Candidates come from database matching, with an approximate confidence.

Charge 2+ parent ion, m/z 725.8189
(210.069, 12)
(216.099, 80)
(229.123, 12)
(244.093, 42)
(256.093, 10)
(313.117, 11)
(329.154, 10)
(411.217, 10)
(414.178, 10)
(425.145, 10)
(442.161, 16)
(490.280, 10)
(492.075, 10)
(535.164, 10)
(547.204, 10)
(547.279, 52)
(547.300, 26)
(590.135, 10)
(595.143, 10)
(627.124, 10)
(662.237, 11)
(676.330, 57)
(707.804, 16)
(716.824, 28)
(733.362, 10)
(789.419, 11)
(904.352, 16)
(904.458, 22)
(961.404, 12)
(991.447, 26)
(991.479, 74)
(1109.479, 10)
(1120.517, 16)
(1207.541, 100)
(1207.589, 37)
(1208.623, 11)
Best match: (+57.02)-DASESDIEGSLDR, 70%
Peak assignments:
(210.069, 12) [?]
(216.099, 80) [a(2)]
(229.123, 12) [?]
(244.093, 42) [b(2)]
(256.093, 10) [?]
(313.117, 11) [b(3)-H2O]
(329.154, 10) [?]
(411.217, 10) [?]
(414.178, 10) [?]
(425.145, 10) [?]
(442.161, 16) [b(4)-H2O]
(490.280, 10) [?]
(492.075, 10) [?]
(535.164, 10) [?]
(547.204, 10) [b(5)]
(547.279, 52) [y(5)]
(547.300, 26) [?]
(590.135, 10) [?]
(595.143, 10) [?]
(627.124, 10) [?]
(662.237, 11) [b(6)]
(676.330, 57) [y(6)]
(707.804, 16) [?]
(716.824, 28) [precursor-H2O++]
(733.362, 10) [?]
(789.419, 11) [y(7)]
(904.352, 16) [b(8)]
(904.458, 22) [y(8)]
(961.404, 12) [?]
(991.447, 26) [?]
(991.479, 74) [y(9)]
(1109.479, 10) [?]
(1120.517, 16) [y(10)]
(1207.541, 100) [y(11)]
(1207.589, 37) [?]
(1208.623, 11) [?]

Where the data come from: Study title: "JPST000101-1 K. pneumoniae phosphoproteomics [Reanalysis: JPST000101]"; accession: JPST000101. Taxon: Klebsiella pneumoniae. Enzyme: trypsin. The measurements were made on TripleTOF 5600.